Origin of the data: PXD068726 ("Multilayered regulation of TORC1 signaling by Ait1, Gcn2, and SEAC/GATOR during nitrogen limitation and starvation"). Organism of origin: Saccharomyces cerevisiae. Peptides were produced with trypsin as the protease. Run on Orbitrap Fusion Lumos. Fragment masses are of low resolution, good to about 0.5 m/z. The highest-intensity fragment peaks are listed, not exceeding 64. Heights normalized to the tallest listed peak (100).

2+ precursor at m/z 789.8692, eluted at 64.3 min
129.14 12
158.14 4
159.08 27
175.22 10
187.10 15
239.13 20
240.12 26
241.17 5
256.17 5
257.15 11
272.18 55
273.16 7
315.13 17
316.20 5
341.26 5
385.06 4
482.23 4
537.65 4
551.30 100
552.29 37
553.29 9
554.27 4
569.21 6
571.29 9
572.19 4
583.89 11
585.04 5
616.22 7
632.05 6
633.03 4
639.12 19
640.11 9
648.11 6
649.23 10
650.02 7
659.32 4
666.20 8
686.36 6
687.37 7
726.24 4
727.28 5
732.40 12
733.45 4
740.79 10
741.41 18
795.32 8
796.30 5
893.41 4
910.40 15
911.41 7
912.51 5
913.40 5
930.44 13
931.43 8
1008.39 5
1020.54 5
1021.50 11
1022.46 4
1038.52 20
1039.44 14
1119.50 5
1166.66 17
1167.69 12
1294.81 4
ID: SVQKQDEDPLS[Phospho]PR (prob. 99%)
Mods: phosphorylation on S11
Theoretical neutral mass: 1577.7087 Da
Matched intensity: 63%
Cleavages seen: 8 of 12
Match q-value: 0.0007
Protein match: Protein HBT1 (HBT1, Q07653)
Protein positions: 661-673
Taxon: Saccharomyces cerevisiae
Residues whose order the peaks leave open: S1-V2, K4-Q5, E7-D8, L10-S11
Peaks accounted for: {"551.30": "y5-H3PO4", "272.18": "y2", "552.29": "y4", "159.08": "a2", "1038.52": "y9-H3PO4", "1166.66": "y10-H3PO4", "315.13": "b3", "910.40": "y8-H3PO4", "187.10": "b2", "1039.44": "y9-H3PO4 M+1", "930.44": "b8", "1167.69": "y10-H3PO4 M+1", "583.89": "y10-H3PO4²⁺", "649.23": "y5", "740.79": "parent-H3PO4²⁺", "175.22": "y1", "571.29": "b5", "795.32": "y7-H3PO4", "931.43": "b8 M+1", "911.41": "y8-H3PO4 M+1", "686.36": "b6", "913.40": "b8-NH3", "796.30": "y7-H3PO4 M+1", "1119.50": "y9-NH3", "341.26": "y3-H3PO4", "1008.39": "y8", "572.19": "b5 M+1", "158.14": "y1-NH3", "893.41": "y7"}